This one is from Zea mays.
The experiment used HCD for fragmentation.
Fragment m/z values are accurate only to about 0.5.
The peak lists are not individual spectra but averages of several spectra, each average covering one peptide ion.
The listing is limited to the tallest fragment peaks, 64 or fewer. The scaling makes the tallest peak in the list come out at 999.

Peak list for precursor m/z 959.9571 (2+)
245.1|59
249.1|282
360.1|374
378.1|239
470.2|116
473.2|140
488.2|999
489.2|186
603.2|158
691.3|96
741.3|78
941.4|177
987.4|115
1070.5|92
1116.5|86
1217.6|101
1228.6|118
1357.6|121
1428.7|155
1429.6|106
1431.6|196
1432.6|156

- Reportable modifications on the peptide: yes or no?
  Nope.

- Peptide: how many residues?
  The peptide has 16 residues.

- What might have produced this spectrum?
  EFTLAEIEHFVDPEDK
Probability correct: 99%

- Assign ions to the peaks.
  y4+: 488.2
b3-H2O+: 360.1
a2+: 249.1
b3+: 378.1
b12+: 1431.6
y4+ isotope: 489.2
y5+: 603.2
b12+ isotope: 1432.6
y12+: 1428.7
b4-H2O+: 473.2
y11+: 1357.6
y10+: 1228.6
y4-H2O+: 470.2
y12+ isotope: 1429.6
b10+: 1217.6
b6+: 691.3
b9+: 1070.5
y2-NH3+: 245.1

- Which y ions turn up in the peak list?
  y4, y5, y10, y11 and y12.

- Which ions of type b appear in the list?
  b3, b6, b9, b10 and b12.

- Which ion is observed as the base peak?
  The peak at m/z 488.2 comes from y4+, that is, the last 4 residues (PEDK), charge 1+.

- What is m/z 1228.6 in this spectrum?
  The annotation at m/z 1228.6 is y10+, which stands for the last 10 residues (IEHFVDPEDK), charge 1+.